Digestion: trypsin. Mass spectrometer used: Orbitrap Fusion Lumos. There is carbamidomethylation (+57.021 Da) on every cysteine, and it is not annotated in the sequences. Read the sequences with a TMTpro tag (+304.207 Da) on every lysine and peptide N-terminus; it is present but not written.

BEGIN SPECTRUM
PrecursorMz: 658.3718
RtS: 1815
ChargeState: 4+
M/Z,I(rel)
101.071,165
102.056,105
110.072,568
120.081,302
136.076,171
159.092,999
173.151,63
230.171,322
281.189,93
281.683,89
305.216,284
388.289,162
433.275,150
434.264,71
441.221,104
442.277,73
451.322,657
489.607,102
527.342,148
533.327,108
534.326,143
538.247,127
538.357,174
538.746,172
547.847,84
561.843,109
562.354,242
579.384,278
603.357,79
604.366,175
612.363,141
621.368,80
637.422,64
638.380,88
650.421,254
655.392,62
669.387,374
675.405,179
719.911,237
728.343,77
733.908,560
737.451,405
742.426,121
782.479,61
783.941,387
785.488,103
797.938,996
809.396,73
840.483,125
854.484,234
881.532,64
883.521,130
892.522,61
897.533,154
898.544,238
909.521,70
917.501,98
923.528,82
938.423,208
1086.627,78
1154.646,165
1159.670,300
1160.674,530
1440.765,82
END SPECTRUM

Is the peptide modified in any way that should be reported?
No, nothing to report.

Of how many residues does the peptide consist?
A total of 18 residues.

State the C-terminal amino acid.
K, that is, lysine.

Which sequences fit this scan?
HGTLRPGVTNEQLWSAQK (confident, 99%)

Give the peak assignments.
101.07 -> immonium Q, 102.06 -> immonium E, 110.07 -> immonium H, 159.09 -> immonium W, 281.68 -> y2-17^2, 305.22 -> whole tag, 442.28 -> b1, 451.32 -> y1, 489.61 -> b11^3, 561.84 -> b8^2, 562.35 -> y2-17, 579.38 -> y2, 603.36 -> b9-18^2, 612.36 -> b9^2, 650.42 -> y3, 669.39 -> b10^2, 733.91 -> b11^2, 737.45 -> y4, 797.94 -> b12^2, 854.48 -> b13^2, 923.53 -> y5

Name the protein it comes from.
Sideroflexin-5 (Sfxn5, Q925N0), residues 74 to 91.

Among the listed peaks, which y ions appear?
y1, y2, y3, y4 and y5.